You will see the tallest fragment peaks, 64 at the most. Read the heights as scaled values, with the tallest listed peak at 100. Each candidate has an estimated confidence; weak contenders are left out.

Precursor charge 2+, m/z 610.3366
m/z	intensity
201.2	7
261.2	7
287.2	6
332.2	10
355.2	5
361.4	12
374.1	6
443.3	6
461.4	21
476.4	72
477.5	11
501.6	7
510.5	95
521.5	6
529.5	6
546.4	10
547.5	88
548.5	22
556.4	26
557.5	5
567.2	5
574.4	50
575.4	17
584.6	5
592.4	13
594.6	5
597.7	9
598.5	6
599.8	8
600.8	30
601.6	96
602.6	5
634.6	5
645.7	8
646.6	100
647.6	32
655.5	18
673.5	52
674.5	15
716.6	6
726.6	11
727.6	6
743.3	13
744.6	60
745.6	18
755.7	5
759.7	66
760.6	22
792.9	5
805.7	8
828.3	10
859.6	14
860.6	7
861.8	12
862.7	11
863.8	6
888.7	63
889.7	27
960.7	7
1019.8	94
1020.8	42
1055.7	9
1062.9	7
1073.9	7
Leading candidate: SLMELVADTLK
Probability correct: 99%
Calculated monoisotopic mass: 1218.6530 Da
Precursor error: +4.6 ppm
Matched intensity: 85%
Bonds covered: 10 of 10
Neutral mass: 1218.659 Da
Interpreted peaks: 646.6 [y6], 601.6 [p-H2O(2+)], 510.5 [y9(2+)], 1019.8 [y9], 547.5 [y5], 476.4 [y4], 759.7 [y7], 888.7 [y8], 744.6 [b7], 673.5 [b6], 574.4 [b5], 1020.8 [y9 13C], 647.6 [y6 13C], 889.7 [y8 13C], 556.4 [b5-H2O], 548.5 [y5 13C], 760.6 [y7 13C], 461.4 [b4], 745.6 [b7 13C], 655.5 [b6-H2O], 575.4 [b5 13C], 674.5 [b6 13C], 859.6 [b8], 361.4 [y3], 477.5 [y4 13C], 726.6 [b7-H2O], 546.4 [a5], 1055.7 [b10-H2O], 201.2 [b2], 860.6 [b8 13C], 960.7 [b9], 1073.9 [b10], 727.6 [b7-H2O 13C], 443.3 [b4-H2O], 529.5 [y5-H2O], 716.6 [a7], 557.5 [b5-H2O 13C], 567.2 [y10(2+)]

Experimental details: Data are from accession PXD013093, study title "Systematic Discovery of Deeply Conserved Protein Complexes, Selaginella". Sample from Selaginella moellendorffii. Sample details: run type: fraction series; material: green tissue; extract: native protein extract, size exclusion chromatography; fraction: SEC fraction 20. Enzyme: trypsin. For these measurements the instrument was Orbitrap Fusion Lumos. MS2 resolution: low (0.5 m/z tolerance).